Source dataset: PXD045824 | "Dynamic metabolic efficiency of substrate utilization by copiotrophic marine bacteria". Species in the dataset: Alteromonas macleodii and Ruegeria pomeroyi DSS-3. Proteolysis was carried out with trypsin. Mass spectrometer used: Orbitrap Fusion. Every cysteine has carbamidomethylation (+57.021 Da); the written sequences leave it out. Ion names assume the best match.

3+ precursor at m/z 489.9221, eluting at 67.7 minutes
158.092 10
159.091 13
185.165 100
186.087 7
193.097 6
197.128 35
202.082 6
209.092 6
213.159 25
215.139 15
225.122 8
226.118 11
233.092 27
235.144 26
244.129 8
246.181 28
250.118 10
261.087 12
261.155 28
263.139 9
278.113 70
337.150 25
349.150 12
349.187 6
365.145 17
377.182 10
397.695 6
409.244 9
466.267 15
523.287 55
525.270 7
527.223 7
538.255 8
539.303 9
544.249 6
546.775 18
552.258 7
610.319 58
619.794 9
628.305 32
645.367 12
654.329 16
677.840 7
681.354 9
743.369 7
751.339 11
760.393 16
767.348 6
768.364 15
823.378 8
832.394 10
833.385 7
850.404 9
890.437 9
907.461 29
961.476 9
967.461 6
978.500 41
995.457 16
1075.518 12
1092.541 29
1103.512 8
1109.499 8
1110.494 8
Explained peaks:
y2	261.155
y5	645.367
y6	760.393
y7	907.461
y8	978.500
y9	1092.541
y9++	546.775
y10++	628.305
y11++	677.840
b2	213.159
y2-NH3	244.129
y6-NH3	743.369
y7-NH3	890.437
y9-NH3	1075.518
y10-NH3++	619.794
a2	185.165
internal YNA	349.150
internal VYN	377.182
Assignment: IVYNAFDRVENK (near certain, 99%)
Modifications: none | Monoisotopic mass: 1466.7518 Da | Matched intensity: 37% | Bonds covered: 8 of 11 | Taxon: Ruegeria pomeroyi | Measured neutral mass: 1466.744 Da